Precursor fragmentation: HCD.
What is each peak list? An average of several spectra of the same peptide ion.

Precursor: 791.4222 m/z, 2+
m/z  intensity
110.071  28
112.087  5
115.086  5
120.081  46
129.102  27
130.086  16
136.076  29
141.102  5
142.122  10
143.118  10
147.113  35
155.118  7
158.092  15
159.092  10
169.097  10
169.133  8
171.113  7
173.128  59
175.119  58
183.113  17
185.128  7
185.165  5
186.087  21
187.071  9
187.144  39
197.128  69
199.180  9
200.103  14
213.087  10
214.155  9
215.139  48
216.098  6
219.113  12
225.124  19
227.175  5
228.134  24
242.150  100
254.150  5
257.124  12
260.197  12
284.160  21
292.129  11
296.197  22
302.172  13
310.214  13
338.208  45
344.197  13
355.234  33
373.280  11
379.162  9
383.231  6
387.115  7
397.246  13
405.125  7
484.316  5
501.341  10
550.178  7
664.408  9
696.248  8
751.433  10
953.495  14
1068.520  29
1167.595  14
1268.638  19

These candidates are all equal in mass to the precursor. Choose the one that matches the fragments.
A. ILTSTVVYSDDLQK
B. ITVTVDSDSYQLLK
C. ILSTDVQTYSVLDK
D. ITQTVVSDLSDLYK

ITVTVDSDSYQLLK, listed as B.

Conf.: 0.99
Annotated peaks: 197.13 = b2-18, 215.14 = b2, 187.14 = a2, 147.11 = y1, 355.23 = QLL internal, 136.08 = imm(Y), 1068.52 = y9, 129.10 = y1-18, 296.20 = b3-18, 284.16 = TVT-18 internal, 1268.64 = y11, 130.09 = y1-17, 953.50 = y8, 1167.60 = y10, 397.25 = b4-18, 302.17 = TVT internal, 260.20 = y2, 373.28 = y3, 501.34 = y4, 751.43 = y6, 664.41 = y5, 379.16 = SYQ internal, 405.13 = DSDS internal, 484.32 = y4-17